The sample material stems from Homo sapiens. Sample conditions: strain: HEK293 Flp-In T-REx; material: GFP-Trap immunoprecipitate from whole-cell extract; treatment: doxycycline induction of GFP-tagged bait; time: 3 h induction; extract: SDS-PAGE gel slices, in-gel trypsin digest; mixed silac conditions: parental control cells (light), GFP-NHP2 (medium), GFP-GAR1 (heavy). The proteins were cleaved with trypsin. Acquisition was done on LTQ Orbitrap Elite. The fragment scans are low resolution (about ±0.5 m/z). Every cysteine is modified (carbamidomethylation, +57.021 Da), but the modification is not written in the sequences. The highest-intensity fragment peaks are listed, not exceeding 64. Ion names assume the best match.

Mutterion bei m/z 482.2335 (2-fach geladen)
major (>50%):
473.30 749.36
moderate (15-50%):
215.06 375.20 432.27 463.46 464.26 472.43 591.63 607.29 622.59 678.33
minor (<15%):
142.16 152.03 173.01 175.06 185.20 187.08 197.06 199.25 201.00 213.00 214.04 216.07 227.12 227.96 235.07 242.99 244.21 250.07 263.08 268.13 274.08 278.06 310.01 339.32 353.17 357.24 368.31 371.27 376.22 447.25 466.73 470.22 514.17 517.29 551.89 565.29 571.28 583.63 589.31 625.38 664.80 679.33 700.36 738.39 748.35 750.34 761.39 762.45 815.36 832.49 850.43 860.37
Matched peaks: {"y1": 185.20, "y3": 447.25, "y4": 607.29, "y5": 678.33, "y6": 749.36, "y6²⁺": 375.20, "y7": 850.43, "b2": 215.06, "b4": 357.24, "b5": 517.29, "y4-H2O": 589.31, "b2-H2O": 197.06, "b3-H2O": 268.13, "b4-H2O": 339.32, "b7-H2O": 761.39, "a2": 187.08, "parent-H2O²⁺": 473.30, "y5 iso1": 679.33, "y6 iso1": 750.34}
Proposed peptides:
1. LTAACFDR[+10.0083]: 0.99
Elemental formula: C34[13C]6H64N8[15N]4O13S; Calculated monoisotopic mass: 962.4519 Da; Precursor mass error: +0.5 ppm; Intensity explained: 52%; Backbone bonds with an ion: 6 of 7; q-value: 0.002; Protein's organism: Escherichia coli; Measured neutral mass: 962.452 Da